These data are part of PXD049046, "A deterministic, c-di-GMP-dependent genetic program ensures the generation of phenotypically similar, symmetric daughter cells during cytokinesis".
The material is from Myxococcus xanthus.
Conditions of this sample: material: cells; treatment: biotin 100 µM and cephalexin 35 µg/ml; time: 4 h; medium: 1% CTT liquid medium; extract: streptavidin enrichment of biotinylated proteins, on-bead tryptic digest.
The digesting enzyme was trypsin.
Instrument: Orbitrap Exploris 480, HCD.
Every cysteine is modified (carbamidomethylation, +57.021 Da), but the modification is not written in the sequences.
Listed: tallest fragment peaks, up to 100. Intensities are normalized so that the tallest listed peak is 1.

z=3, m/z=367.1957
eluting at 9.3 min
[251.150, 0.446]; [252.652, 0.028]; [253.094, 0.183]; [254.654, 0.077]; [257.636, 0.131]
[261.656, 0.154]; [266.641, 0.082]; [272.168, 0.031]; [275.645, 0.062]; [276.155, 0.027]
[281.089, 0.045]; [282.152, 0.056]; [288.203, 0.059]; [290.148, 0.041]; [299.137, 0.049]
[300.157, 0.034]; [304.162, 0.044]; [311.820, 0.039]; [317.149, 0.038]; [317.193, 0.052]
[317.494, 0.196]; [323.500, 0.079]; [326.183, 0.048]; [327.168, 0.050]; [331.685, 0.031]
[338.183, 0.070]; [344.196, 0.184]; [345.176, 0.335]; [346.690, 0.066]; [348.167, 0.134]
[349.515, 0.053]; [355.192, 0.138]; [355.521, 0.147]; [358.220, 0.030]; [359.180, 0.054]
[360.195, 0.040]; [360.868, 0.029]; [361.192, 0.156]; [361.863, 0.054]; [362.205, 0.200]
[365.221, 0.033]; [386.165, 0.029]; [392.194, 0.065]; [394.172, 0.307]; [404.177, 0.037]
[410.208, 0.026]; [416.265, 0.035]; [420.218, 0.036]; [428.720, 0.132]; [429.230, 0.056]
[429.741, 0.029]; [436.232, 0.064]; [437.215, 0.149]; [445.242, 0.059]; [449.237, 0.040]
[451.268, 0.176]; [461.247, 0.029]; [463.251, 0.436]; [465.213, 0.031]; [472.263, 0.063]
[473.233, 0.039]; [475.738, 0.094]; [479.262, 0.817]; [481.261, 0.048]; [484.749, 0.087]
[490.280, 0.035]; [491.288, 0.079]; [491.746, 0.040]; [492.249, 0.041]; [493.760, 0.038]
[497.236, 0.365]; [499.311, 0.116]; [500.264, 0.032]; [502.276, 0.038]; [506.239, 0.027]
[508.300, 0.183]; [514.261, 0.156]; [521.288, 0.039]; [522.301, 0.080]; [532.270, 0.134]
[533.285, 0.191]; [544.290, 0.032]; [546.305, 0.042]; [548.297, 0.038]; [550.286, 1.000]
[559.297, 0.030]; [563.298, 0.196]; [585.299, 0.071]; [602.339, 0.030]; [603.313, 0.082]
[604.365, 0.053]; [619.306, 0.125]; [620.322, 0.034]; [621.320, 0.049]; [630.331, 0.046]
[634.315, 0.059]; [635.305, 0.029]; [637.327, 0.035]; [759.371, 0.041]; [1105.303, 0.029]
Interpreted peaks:
* 251.15 = b2
* 253.09 = int(HD)
* 266.64 = y5-H2O^2+
* 275.65 = y5^2+
* 300.16 = int(DLA)
* 338.18 = a3
* 344.20 = y3-H2O
* 345.18 = y3-NH3
* 348.17 = b3-H2O
* 361.19 = prec-H2O^3+
* 362.21 = y3
* 404.18 = int(STQS)
* 437.22 = int(HDLA)
* 445.24 = y4-H2O
* 451.27 = a4
* 461.25 = b4-H2O
* 463.25 = y4
* 479.26 = b4
* 484.75 = y9-H2O^2+
* 532.27 = y5-H2O
* 550.29 = y5
* 603.31 = y6-H2O
* 621.32 = y6
* 637.33 = b6
Likeliest peptide: LHDLASTQSK
Certainty: 0.99
Monoisotopic mass: 1098.5669 Da | Precursor error: -1.5 ppm | Backbone bonds with an ion: 5 of 9 | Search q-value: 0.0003